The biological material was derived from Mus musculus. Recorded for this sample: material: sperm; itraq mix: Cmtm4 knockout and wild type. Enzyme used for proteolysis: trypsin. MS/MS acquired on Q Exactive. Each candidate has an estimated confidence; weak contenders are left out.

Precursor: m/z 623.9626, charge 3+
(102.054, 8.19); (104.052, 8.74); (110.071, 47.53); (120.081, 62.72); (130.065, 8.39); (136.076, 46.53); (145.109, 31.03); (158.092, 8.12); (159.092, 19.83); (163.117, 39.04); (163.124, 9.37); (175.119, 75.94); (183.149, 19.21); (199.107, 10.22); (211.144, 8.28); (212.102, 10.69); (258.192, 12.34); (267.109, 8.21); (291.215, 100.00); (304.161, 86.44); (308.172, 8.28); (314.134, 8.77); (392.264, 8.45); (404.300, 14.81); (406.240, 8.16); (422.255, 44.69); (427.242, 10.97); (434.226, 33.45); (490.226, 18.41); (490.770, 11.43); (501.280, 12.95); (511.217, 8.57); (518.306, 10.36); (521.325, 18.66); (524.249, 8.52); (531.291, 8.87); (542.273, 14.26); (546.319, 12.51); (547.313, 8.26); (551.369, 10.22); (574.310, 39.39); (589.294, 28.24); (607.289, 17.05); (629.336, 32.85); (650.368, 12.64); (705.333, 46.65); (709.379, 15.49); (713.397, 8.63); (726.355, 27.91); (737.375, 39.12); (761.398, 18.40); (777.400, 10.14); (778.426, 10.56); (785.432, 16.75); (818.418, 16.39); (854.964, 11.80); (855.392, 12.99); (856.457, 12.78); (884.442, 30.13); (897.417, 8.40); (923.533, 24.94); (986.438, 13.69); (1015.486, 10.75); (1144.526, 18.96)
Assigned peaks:
y1 +R: 175.119
y2 +E: 304.161
y4 +AD: 490.226
y5 +V: 589.294
y6 +H: 726.355
y7 +E: 855.392
y8 +M: 986.438
b4: 427.242
b5 +F: 574.310
b6 +Y: 737.375
b7 +F: 884.442
b8 +M: 1015.486
b9 +E: 1144.526
y1-NH3: 158.092
a5: 546.319
a6: 709.379
EH internal: 267.109
HVA internal: 308.172
imm E: 102.054
imm M: 104.052
imm H: 110.071
imm F: 120.081
imm Y: 136.076
tag ion: 145.109
Candidate: [+144.1021]-PGGAFYFMEHVADER
Confidence in the match: almost certain, 99%
Other candidates: n/a
Chemical formula: C82[13C]3H120N21[15N]O24S
Monoisotopic mass: 1868.8638 Da
Bonds covered: 10 of 14
Protein: UbiE1 (Tmt1a, Q1XG79)
Position in protein: 166-180